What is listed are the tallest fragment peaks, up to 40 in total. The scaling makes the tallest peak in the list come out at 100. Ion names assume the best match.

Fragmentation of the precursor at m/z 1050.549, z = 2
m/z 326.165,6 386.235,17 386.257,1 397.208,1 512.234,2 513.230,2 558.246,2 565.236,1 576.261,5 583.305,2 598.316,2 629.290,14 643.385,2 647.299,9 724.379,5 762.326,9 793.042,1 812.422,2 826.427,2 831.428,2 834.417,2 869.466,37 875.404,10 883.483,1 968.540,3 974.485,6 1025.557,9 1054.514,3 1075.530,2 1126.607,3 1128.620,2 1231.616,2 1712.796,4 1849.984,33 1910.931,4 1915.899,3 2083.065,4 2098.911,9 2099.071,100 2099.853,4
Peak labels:
* 386.24 = y4
* 643.39 = y7 +SGL
* 869.47 = y9 +PE
* 968.54 = y10 +V
* 1025.56 = y11 +G
* 1126.61 = y12 +T
* 1849.98 = y19
* 576.26 = b5
* 647.30 = b6 +A
* 762.33 = b7 +D
* 875.40 = b8 +L
* 974.49 = b9 +V
* 1075.53 = b10 +T
* 1231.62 = b12 +GV
* 558.25 = b5-H2O
* 629.29 = b6-H2O
* 397.21 = internal PVEA
* 512.23 = internal PVEAD
Sequence: SYPVEADLVTGVPESGLPAAK (confidence 50%); alternatively SYPVEADLVTGVPESGIPAAK (confidence 50%)
These differ only by I and L, which have the same mass.
Observed mass: 2099.083 Da

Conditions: The protease used was trypsin.